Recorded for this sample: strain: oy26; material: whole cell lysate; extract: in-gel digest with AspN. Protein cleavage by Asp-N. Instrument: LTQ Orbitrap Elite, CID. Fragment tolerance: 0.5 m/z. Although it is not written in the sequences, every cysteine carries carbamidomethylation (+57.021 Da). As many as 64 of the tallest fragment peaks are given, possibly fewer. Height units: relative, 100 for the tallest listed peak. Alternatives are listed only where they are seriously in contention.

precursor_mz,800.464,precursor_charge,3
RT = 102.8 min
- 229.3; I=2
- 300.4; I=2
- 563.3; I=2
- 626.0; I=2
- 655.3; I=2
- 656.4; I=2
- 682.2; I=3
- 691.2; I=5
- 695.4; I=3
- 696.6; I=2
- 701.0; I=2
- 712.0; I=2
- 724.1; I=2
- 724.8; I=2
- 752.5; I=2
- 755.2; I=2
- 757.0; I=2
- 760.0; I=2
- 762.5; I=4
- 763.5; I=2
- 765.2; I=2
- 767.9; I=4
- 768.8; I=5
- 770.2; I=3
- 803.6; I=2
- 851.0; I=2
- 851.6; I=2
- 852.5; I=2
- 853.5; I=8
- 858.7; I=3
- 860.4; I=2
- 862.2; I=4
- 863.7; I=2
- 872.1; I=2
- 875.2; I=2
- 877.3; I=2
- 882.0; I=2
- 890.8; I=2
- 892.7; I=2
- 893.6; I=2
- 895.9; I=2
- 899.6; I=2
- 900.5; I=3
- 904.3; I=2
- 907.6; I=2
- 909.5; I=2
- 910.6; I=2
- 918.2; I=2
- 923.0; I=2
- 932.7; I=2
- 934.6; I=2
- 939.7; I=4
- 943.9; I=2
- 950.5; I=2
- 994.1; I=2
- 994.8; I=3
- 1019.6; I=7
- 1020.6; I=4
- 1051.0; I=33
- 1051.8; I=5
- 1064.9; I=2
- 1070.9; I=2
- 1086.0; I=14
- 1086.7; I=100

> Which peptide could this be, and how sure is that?
- EVRETIIANVIAAPARPNAIAPL (99%)

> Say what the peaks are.
b12++ 655.3, b13++ 691.2, y7+ 695.4, y7+ 13C 696.6, y10+ 1019.6, y10+ 13C 1020.6, b20++ 1051.0, b21++ or y21++ 1086.0